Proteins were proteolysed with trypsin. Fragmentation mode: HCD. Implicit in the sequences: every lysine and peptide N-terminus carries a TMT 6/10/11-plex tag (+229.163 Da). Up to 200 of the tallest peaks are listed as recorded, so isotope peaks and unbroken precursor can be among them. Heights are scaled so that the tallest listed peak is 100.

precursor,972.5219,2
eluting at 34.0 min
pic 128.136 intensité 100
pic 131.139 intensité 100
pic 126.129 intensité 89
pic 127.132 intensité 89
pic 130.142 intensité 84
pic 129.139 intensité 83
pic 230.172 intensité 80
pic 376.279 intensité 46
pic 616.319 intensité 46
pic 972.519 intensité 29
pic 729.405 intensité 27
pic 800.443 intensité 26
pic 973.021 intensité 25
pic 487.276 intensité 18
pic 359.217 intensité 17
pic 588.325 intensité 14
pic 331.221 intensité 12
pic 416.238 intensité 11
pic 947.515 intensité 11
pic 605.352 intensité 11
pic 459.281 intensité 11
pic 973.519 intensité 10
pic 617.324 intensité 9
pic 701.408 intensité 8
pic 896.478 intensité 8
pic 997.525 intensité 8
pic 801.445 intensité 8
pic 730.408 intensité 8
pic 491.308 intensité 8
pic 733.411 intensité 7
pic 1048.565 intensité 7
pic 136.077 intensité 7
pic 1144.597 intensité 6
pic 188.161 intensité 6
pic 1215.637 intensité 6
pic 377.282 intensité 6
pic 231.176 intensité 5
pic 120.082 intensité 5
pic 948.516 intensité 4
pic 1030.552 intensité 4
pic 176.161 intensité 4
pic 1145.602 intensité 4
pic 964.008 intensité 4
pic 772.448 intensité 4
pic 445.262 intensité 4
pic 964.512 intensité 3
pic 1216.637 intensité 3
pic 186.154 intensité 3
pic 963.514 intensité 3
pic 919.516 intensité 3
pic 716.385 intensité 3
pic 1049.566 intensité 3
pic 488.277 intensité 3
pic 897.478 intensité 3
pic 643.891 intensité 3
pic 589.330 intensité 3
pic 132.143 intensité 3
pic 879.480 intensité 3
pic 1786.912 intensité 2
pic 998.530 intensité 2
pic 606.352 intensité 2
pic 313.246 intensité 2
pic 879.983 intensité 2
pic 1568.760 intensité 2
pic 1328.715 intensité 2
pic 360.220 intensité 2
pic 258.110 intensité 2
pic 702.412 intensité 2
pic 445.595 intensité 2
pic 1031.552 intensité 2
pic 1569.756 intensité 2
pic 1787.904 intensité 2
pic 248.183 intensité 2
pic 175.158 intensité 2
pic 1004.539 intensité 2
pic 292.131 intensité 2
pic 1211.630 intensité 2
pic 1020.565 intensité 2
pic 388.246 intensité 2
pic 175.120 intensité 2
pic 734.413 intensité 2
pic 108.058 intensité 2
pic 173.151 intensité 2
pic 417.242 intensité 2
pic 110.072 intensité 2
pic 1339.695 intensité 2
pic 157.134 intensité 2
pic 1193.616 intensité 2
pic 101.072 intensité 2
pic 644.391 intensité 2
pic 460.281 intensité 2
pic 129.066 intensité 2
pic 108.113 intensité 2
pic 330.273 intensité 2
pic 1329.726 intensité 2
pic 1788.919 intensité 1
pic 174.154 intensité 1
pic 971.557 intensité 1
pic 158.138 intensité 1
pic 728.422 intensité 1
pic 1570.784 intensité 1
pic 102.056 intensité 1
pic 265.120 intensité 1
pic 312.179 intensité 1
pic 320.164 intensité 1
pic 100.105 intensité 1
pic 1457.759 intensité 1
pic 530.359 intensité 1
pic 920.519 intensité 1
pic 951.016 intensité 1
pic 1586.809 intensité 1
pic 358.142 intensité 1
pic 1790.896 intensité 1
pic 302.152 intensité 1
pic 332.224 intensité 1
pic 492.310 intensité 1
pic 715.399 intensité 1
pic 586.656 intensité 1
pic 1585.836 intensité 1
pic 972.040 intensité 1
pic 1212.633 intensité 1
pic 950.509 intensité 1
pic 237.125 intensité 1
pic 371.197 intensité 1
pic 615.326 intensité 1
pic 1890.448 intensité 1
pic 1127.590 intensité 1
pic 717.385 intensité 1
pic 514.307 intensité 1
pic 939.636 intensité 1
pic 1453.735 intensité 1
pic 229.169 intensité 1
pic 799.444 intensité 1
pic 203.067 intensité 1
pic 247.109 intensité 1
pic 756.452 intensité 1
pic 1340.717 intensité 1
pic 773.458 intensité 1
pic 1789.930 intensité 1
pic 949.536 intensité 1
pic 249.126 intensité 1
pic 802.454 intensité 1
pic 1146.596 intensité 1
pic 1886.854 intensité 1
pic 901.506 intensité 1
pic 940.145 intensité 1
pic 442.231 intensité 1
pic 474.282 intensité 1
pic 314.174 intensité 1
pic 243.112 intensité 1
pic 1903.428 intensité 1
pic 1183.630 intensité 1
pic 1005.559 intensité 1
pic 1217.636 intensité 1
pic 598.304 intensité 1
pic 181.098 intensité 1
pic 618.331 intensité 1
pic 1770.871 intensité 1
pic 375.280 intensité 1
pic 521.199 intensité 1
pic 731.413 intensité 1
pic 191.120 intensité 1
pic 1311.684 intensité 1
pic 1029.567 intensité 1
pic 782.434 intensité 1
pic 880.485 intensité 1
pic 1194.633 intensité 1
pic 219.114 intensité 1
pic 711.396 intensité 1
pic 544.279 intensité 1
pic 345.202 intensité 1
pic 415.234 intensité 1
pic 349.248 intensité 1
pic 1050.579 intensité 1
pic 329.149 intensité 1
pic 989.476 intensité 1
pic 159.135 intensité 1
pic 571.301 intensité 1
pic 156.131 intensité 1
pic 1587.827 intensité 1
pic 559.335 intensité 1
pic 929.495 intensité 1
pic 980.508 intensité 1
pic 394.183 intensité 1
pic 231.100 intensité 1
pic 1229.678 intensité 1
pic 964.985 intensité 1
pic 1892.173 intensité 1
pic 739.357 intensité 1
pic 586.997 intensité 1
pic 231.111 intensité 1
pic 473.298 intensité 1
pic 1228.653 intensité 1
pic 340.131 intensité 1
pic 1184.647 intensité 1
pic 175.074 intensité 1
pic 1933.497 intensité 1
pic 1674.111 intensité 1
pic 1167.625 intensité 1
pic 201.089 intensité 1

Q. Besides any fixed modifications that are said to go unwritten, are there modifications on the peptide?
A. None to report.

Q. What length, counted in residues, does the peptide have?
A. It has 13 residues.

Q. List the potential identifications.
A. EGAELAFTYQNDK
How sure: firm

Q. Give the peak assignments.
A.
101.07 → immonium Q
102.06 → immonium E
120.08 → immonium F
126.13 → reporter
127.13 → reporter
128.14 → reporter
129.07 → internal GA
129.14 → reporter
130.14 → reporter
131.14 → reporter
132.14 → reporter isotope
136.08 → immonium Y
191.12 → internal AF-CO
201.09 → internal AE
219.11 → internal AF
230.17 → cleaved tag
231.18 → cleaved tag isotope
237.13 → internal TY-CO
243.11 → internal QN
247.11 → internal TY-H2O
249.13 → internal FT
258.11 → internal GAE
265.12 → internal TY
292.13 → internal YQ
302.15 → internal AFT-H2O
314.17 → internal AEL
320.16 → internal AFT
331.22 → a1
332.22 → a1 isotope
358.14 → internal QND
359.22 → b1
360.22 → b1 isotope
371.20 → internal GAEL
376.28 → y1
377.28 → y1 isotope
388.25 → a2
416.24 → b2
417.24 → b2 isotope
459.28 → a3
460.28 → a3 isotope
473.30 → y2-H2O
474.28 → y2-NH3
487.28 → b3
488.28 → b3 isotope
491.31 → y2
492.31 → y2 isotope
588.33 → y3-NH3
589.33 → y3-NH3 isotope
598.30 → b4-H2O
605.35 → y3
606.35 → y3 isotope
616.32 → b4
617.32 → b4 isotope
618.33 → b4 2nd isotope
701.41 → a5
702.41 → a5 isotope
711.40 → b5-H2O
715.40 → y4-H2O
716.39 → y4-NH3
717.39 → y4-NH3 isotope
729.41 → b5
730.41 → b5 isotope
731.41 → b5 2nd isotope
733.41 → y4
734.41 → y4 isotope
772.45 → a6
773.46 → a6 isotope
782.43 → b6-H2O
800.44 → b6
801.45 → b6 isotope
802.45 → b6 2nd isotope
896.48 → y5
897.48 → y5 isotope
919.52 → a7
920.52 → a7 isotope
929.50 → b7-H2O
947.52 → b7
948.52 → b7 isotope
963.51 → parent-H2O++
964.01 → parent-H2O++ isotope
964.51 → parent-H2O++ 2nd isotope
972.52 → parent++
973.02 → parent++ isotope
973.52 → parent++ 2nd isotope
980.51 → y6-NH3
997.53 → y6
998.53 → y6 isotope
1020.57 → a8
1030.55 → b8-H2O
1031.55 → b8-H2O isotope
1048.57 → b8
1049.57 → b8 isotope
1144.60 → y7
1145.60 → y7 isotope
1146.60 → y7 2nd isotope
1183.63 → a9
1193.62 → b9-H2O
1211.63 → b9
1212.63 → b9 isotope
1215.64 → y8
1216.64 → y8 isotope
1217.64 → y8 2nd isotope
1311.68 → y9-NH3
1328.72 → y9
1329.73 → y9 isotope
1339.70 → b10
1453.74 → b11
1457.76 → y10
1568.76 → b12
1569.76 → b12 isotope
1585.84 → y12

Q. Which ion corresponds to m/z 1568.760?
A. That's b12 at m/z 1568.760, in other words the first 12 residues (EGAELAFTYQND), charge 1+.